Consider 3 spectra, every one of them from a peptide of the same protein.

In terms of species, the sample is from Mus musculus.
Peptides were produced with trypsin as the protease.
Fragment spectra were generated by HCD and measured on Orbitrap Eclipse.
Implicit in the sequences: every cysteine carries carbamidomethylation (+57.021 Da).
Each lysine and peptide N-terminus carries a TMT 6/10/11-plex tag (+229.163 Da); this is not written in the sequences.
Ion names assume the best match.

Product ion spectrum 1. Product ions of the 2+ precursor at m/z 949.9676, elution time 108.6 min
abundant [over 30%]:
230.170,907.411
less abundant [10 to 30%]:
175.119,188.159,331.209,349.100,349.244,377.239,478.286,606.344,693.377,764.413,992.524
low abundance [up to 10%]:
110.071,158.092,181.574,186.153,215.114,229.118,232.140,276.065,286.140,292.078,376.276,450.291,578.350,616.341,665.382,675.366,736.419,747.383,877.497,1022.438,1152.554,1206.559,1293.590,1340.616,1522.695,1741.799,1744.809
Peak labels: [(158.092, "y1-NH3"), (175.119, "y1"), (215.114, "y2-NH3"), (229.118, "int LD"), (230.170, "whole tag"), (232.140, "y2"), (276.065, "int DC"), (286.140, "int GVE"), (292.078, "int CM"), (331.209, "y3"), (349.100, "int CMG"), (349.244, "a1"), (377.239, "b1"), (450.291, "a2"), (478.286, "b2"), (578.350, "a3"), (606.344, "b3"), (616.341, "y6"), (665.382, "a4"), (675.366, "b4-H2O"), (693.377, "b4"), (736.419, "a5"), (747.383, "y7"), (764.413, "b5"), (877.497, "b6"), (907.411, "y8"), (992.524, "b7"), (1022.438, "y9"), (1152.554, "b8"), (1206.559, "y11"), (1293.590, "y12"), (1340.616, "b10"), (1522.695, "y14")]
Putative peptide: FTQSALDCMGVEVGR
Match confidence: 99%

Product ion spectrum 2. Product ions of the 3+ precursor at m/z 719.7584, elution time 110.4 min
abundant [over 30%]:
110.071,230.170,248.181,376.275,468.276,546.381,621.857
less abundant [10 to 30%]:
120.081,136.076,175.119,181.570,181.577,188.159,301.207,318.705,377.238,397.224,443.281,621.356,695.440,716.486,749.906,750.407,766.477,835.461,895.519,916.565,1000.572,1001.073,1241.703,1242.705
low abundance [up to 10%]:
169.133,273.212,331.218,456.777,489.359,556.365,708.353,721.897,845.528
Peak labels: [(230.170, "whole tag"), (273.212, "a1"), (301.207, "b1"), (376.275, "y1"), (443.281, "b3"), (456.777, "b7^2"), (489.359, "y2"), (546.381, "y3"), (556.365, "b4"), (621.356, "b10^2"), (621.857, "b10^2 M+1"), (695.440, "b5-NH3"), (716.486, "y5"), (749.906, "b13^2"), (750.407, "b13^2 M+1"), (766.477, "b6-NH3"), (845.528, "y6"), (895.519, "b7-NH3"), (916.565, "y7"), (1241.703, "b10"), (1242.705, "b10 M+1")]
Putative peptide: AAALRAEITDAEGLGLK
Match confidence: 99%

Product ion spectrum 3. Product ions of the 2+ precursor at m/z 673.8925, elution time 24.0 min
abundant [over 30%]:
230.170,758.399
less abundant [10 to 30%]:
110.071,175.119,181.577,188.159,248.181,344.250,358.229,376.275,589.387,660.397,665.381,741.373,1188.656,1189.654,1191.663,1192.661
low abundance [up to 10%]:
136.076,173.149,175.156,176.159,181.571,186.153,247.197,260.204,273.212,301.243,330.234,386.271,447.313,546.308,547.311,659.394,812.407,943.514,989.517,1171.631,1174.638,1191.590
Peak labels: [(230.170, "whole tag"), (376.275, "y1"), (386.271, "b1"), (447.313, "y2"), (589.387, "y4"), (665.381, "prec-NH3^2"), (741.373, "b5-NH3"), (758.399, "b5"), (812.407, "b6-NH3")]
Putative peptide: REGADAAAK
Match confidence: 99%

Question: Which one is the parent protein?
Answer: Dynactin subunit 1 (Dctn1, O08788).

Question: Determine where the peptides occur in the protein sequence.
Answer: REGADAAAK (119-127), FTQSALDCMGVEVGR (752-766), AAALRAEITDAEGLGLK (928-944).

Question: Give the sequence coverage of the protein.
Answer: The sequence coverage is 41 of 1281 residues, equal to 3%.